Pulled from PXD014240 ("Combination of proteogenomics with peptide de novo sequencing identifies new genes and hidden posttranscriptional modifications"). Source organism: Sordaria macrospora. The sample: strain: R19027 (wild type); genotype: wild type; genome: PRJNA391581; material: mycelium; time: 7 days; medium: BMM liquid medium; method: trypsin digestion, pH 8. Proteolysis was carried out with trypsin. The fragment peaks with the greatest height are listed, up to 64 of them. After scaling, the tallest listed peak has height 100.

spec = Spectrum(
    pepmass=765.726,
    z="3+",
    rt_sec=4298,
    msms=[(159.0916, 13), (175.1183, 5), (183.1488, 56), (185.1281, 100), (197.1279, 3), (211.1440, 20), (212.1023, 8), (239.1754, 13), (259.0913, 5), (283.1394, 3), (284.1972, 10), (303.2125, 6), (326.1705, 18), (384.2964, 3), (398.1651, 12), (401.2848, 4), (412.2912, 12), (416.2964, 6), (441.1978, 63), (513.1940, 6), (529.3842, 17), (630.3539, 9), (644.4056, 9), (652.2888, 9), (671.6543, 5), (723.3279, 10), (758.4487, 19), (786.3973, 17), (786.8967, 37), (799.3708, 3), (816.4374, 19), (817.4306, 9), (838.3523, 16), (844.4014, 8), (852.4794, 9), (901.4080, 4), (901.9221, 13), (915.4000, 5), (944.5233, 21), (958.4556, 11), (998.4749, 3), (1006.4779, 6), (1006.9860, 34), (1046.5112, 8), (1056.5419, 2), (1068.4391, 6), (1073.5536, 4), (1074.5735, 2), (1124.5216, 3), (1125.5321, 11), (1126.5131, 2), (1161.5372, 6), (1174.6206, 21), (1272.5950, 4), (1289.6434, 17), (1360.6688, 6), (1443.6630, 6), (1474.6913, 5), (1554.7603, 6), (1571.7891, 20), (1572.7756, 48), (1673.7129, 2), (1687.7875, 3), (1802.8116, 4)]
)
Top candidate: IAVPIDDPNADTEWNDILRK, secure, 99%
PTMs: none
Calculated mass: 2294.1543 Da
Intensity explained: 48%
Bond coverage: 14 of 19
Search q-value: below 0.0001
Protein match: Phosducin domain-containing protein (SMACR_01301, A0A8S8ZZS1)
Protein positions: 9-28
Stretches of unproven order: I1-A2, P4-I5, P8-N9, R19-K20
Fragment ions:
303.2125  y2
416.2964  y3
529.3842  y4
644.4056  y5
758.4487  y6
944.5233  y7
1073.5536  y8
1174.6206  y9
1289.6434  y10
1360.6688  y11
1571.7891  y13
786.3973  y13++
901.4080  y15++
1006.4779  y17++
185.1281  b2
284.1972  b3
1056.5419  y8-NH3
1554.7603  y13-NH3
283.1394  PNA internal
326.1705  PID internal
398.1651  DPNA internal
441.1978  PIDD internal
652.2888  PIDDPN internal
159.0916  imm. W